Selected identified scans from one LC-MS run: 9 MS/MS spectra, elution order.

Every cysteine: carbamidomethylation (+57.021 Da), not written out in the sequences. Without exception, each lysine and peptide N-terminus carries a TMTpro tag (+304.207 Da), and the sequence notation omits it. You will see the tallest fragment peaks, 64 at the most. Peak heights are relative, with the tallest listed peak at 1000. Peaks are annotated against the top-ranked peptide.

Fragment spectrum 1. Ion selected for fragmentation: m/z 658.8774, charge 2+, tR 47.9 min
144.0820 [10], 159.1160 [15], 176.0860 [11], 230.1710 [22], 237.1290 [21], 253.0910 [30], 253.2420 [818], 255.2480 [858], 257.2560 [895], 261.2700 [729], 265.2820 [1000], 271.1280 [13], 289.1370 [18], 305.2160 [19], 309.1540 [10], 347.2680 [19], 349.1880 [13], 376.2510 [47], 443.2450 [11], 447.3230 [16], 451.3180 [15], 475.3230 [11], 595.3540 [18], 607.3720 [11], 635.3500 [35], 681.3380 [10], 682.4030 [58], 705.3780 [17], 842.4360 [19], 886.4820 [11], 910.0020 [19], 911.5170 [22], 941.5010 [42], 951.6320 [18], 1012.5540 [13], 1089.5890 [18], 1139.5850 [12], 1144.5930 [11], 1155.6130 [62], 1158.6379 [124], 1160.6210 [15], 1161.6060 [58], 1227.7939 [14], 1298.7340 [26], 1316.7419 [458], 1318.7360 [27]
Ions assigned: y1 (451.3180), y4 (682.4030), y5 (842.4360), y6 (941.5010), b1 (376.2510), b2 (475.3230), b3 (635.3500), a2 (447.3230), precursor (1316.7419), intact tag (305.2160)
Hits: {"AVCSGSK": "90%"}
Error: -1.0 ppm
Backbone bonds with an ion: 4 of 6

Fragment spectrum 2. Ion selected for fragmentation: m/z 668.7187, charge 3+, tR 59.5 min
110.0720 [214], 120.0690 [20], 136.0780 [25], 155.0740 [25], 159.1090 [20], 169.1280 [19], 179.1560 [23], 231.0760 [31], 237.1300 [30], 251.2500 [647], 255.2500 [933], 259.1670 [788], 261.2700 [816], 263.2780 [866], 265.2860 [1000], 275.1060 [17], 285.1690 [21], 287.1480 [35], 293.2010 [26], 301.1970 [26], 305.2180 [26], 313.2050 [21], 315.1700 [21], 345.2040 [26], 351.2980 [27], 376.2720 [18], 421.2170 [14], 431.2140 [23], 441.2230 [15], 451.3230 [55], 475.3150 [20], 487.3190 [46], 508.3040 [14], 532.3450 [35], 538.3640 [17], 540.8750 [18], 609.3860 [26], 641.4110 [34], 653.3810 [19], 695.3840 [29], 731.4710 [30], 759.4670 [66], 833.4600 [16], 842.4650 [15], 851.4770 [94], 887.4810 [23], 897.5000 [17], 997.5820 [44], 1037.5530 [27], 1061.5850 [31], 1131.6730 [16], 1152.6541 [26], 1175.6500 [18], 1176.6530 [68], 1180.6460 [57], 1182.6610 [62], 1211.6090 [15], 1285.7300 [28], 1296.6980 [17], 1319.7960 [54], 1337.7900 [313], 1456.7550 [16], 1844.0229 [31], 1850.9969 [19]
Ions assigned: y1 (451.3230), y3 (609.3860), y5 (851.4770), b2 (475.3150), b5 (759.4670), b7 (997.5820), b8-17 (1037.5530), a5 (731.4710), Imm-H (110.0720)
Hits: {"VAQGVHTGVNQASK": "90%"}
Error: -3.3 ppm
Backbone bonds with an ion: 6 of 13

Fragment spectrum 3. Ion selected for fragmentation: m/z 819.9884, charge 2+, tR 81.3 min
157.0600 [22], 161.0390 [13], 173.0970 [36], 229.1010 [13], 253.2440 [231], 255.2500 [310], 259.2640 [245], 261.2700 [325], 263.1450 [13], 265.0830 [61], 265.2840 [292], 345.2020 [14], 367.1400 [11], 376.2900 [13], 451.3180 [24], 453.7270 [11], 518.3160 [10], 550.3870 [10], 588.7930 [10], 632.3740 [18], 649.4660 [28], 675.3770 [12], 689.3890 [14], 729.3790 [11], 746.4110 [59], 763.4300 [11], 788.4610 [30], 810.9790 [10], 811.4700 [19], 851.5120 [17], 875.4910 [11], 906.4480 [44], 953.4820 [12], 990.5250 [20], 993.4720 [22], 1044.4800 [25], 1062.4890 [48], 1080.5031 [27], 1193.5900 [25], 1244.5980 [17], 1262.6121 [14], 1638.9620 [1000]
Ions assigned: y1 (451.3180), y2 (550.3870), y3 (649.4660), y5 (851.5120), b4 (675.3770), b5 (788.4610), b6 (875.4910), b7 (990.5250), precursor-18^2 (810.9790), precursor-17^2 (811.4700), precursor (1638.9620)
Hits: {"GGQQISDVVK": "90%"}
Error: +1.5 ppm
Backbone bonds with an ion: 6 of 9
Source protein: Ribosome quality control complex subunit NEMF (LOC100771080, A0A8C2MHG6)
Species: Cricetulus griseus

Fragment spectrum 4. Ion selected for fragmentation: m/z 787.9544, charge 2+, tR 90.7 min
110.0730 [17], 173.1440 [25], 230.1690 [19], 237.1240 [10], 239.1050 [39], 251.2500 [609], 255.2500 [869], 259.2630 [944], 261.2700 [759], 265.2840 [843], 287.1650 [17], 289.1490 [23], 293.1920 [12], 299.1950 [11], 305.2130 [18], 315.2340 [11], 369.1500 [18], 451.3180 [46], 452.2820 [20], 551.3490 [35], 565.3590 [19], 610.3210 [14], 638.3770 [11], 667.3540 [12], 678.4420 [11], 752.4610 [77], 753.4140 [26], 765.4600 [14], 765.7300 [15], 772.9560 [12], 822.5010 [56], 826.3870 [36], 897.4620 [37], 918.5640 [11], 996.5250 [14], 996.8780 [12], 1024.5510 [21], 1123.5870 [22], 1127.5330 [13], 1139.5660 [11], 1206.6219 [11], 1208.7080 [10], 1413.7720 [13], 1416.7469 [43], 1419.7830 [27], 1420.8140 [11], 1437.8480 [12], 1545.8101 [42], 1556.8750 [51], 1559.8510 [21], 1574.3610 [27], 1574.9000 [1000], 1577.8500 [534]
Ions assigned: y1 (451.3180), y2 (565.3590), y3 (678.4420), y5 (822.5010), y7 (1024.5510), b1 (452.2820), b2 (551.3490), b3 (638.3770), b4 (753.4140), b6 (897.4620), precursor (1574.9000), intact tag (305.2130)
Hits: {"FVSDGSINK": "90%"}
Error: -1.2 ppm
Backbone bonds with an ion: 7 of 8

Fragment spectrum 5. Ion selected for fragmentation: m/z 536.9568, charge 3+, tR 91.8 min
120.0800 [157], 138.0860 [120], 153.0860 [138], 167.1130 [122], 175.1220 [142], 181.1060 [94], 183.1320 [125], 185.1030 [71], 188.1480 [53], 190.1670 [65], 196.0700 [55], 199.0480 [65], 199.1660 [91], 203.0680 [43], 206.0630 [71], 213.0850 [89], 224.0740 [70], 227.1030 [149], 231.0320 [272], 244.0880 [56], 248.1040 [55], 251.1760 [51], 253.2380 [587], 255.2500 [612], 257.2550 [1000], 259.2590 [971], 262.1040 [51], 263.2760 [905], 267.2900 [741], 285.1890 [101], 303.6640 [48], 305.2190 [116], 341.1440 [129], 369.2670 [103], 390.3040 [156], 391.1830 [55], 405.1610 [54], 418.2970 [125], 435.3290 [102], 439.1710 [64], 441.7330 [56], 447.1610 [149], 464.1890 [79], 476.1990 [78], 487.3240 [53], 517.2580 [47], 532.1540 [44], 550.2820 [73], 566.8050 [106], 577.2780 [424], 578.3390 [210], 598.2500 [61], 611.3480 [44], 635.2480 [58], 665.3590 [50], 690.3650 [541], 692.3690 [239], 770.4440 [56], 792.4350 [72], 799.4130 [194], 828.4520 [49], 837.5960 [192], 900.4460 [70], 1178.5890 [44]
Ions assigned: y1 (175.1220), y3 (464.1890), y4 (577.2780), y5 (690.3650), b1 (418.2970), b2 (578.3390), b3 (692.3690), y3-17 (447.1610), y7-17 (900.4460), a1 (390.3040)
Hits: {"ICNQVLICER": "99%"}
Error: +2.3 ppm
Backbone bonds with an ion: 7 of 9

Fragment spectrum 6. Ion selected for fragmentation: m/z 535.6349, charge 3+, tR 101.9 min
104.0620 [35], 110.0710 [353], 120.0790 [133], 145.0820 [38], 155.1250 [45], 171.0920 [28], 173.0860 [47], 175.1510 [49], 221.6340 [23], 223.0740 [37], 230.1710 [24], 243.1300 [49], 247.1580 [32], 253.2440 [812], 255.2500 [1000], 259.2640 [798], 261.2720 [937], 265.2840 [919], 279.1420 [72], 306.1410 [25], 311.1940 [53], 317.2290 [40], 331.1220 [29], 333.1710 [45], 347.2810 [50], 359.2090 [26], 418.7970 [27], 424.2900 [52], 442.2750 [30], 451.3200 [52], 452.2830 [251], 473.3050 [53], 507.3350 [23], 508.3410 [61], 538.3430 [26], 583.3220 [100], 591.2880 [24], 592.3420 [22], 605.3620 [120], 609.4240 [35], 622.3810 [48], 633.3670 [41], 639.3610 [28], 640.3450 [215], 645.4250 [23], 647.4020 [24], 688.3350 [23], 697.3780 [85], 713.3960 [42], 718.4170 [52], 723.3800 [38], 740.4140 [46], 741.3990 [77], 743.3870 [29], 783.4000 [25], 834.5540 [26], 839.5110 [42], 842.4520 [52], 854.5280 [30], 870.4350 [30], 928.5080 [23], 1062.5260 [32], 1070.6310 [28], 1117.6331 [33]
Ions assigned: y1 (451.3200), y2 (508.3410), y3 (622.3810), b1 (452.2830), b2 (583.3220), b3 (640.3450), b4 (741.3990), b5 (870.4350), y3-17 (605.3620), b4-18 (723.3800), a1 (424.2900), a4 (713.3960), Imm-F (120.0790)
Hits: {"FMGTELNGK": "99%"}
Error: -3.8 ppm
Backbone bonds with an ion: 8 of 8
Source protein: D-3-phosphoglycerate dehydrogenase (Phgdh, G3HP75)
Species: Cricetulus griseus

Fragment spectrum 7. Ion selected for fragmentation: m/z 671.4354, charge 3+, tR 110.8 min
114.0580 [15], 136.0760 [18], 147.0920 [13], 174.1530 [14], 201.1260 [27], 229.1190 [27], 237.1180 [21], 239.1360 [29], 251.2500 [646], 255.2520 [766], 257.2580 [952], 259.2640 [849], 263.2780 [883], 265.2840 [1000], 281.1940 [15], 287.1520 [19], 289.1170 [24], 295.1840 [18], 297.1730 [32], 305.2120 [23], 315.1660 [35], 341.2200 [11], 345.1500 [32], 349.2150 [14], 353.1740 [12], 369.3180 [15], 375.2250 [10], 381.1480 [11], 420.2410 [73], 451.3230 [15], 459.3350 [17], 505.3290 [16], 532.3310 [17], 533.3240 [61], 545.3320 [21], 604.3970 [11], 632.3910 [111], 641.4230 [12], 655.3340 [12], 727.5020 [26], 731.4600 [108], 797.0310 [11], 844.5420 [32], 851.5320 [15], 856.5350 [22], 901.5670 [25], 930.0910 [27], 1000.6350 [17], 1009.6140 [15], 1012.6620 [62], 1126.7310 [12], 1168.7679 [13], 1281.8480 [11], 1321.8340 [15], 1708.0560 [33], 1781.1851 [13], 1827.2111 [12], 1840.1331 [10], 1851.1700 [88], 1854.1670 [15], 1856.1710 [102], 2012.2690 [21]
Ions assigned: y1 (451.3230), y3 (1012.6620), y6 (1281.8480), y6^2 (641.4230), y9^2 (797.0310), b1 (420.2410), b2 (533.3240), b3 (632.3910), b4 (731.4600), b5 (844.5420), b6 (901.5670), b7 (1000.6350), a2 (505.3290), a3 (604.3970), intact tag (305.2120)
Hits: {"DIVVLGVEKK": "90%"}
Error: -1.0 ppm
Backbone bonds with an ion: 8 of 9

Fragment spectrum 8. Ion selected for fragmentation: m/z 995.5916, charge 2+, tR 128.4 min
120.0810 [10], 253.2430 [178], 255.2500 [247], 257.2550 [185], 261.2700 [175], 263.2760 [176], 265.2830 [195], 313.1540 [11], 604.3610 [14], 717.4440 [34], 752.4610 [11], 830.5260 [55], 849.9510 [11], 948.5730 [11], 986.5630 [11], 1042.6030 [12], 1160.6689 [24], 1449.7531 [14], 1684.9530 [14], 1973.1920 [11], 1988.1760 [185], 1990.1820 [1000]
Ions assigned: y7 (948.5730), y9 (1160.6689), b3 (604.3610), b4 (717.4440), b5 (830.5260), b7 (1042.6030), precursor (1990.1820)
Hits: {"AVELLPDGAANLAK": "90%"}
Error: -3.5 ppm
Backbone bonds with an ion: 4 of 13

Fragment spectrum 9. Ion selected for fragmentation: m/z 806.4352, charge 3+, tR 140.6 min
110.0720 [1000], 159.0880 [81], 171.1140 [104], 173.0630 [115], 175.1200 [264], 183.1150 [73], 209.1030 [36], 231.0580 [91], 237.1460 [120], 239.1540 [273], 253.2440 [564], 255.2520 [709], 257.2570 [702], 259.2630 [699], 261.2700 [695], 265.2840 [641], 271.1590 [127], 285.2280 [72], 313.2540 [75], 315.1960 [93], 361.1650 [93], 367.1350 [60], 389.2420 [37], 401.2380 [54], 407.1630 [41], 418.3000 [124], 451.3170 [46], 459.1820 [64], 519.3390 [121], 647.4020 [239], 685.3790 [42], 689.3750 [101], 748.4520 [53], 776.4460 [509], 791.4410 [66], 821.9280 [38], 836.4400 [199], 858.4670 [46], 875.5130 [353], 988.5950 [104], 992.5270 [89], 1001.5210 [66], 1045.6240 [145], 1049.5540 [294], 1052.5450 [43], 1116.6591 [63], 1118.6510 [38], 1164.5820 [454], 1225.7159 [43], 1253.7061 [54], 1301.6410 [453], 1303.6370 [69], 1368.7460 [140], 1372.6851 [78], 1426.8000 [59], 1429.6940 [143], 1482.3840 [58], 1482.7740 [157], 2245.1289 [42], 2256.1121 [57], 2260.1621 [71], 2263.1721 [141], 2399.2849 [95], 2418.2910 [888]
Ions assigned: y1 (175.1200), y6 (689.3750), y7 (836.4400), y9 (992.5270), y10 (1049.5540), y11 (1164.5820), y12 (1301.6410), y13 (1372.6851), y14 (1429.6940), b1 (418.3000), b2 (519.3390), b3 (647.4020), b4 (776.4460), b5 (875.5130), b6 (988.5950), b7 (1045.6240), b8 (1116.6591), b9 (1253.7061), b10 (1368.7460), b12 (1482.7740), b13^2 (791.4410), a4 (748.4520), a9 (1225.7159), LG internal (171.1140), AH internal (209.1030), HDGG internal (367.1350), Imm-H (110.0720)
Hits: {"ITQEVLGAHDGGVFGLCALR": "99%"}
Error: -0.8 ppm
Backbone bonds with an ion: 15 of 19

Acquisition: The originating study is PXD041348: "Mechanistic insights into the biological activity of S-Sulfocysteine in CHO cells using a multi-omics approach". In terms of species, the sample is from Cricetulus griseus. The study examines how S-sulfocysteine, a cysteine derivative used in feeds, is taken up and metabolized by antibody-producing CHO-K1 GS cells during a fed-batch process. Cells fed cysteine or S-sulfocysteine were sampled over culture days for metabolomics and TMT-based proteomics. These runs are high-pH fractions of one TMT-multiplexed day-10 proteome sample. The digestion used trypsin. Instrument of acquisition: timsTOF Pro.